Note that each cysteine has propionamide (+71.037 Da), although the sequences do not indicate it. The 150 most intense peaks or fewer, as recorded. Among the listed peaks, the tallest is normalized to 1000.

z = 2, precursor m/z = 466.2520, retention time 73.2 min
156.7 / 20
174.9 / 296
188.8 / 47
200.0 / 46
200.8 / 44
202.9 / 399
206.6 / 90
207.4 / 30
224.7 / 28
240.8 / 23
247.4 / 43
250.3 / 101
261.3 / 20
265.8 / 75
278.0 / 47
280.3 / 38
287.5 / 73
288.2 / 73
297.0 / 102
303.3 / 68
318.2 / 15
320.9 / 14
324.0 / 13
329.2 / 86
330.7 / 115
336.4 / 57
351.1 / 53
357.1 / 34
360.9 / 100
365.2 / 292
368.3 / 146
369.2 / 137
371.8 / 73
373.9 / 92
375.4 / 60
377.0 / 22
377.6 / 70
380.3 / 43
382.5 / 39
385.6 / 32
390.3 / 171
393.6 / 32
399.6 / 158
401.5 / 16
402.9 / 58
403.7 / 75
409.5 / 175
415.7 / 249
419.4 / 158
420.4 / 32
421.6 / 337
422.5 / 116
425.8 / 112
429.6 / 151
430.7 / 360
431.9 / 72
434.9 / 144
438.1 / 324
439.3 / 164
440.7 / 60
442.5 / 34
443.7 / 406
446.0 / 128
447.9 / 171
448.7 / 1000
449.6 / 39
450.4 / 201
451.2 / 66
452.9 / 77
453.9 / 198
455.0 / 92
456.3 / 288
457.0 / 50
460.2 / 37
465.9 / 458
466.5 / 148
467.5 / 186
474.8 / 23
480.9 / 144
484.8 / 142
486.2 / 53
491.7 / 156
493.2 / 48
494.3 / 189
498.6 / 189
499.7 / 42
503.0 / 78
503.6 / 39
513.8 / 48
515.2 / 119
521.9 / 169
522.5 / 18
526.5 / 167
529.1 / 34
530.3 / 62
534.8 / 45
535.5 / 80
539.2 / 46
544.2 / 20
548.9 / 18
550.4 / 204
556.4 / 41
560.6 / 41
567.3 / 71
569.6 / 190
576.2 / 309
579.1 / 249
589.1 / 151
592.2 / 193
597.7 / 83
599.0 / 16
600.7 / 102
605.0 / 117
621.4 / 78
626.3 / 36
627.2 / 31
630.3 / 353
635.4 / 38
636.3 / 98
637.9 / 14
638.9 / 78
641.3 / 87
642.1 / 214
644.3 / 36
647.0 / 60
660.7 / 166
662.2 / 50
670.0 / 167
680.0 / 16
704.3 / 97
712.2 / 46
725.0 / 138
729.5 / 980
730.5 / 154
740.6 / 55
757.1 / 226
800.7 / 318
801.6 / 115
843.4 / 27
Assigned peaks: {"288.2": "y2 +LR", "515.2": "y4 +NL", "630.3": "y5 +D", "729.5": "y6 +V", "800.7": "y7 +A", "202.9": "b2 +MA", "644.3": "b6", "626.3": "b6-18", "174.9": "y1 or a2", "730.5": "y6+i", "801.6": "y7+i"}
Putative peptide: MAVDNLLR
Probability: 98%
Elemental formula: C39H70N12O12S | Bond coverage: 5 of 7 | Source protein: Phosphoglycerate dehydrogenase (Defa_25000, A0ABQ0EBJ3)

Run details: This sample is of Desulfovibrio falkowii origin. The protease used was trypsin. Precursors were fragmented using CID; instrument: LTQ Orbitrap. MS2 resolution: low (0.5 m/z tolerance).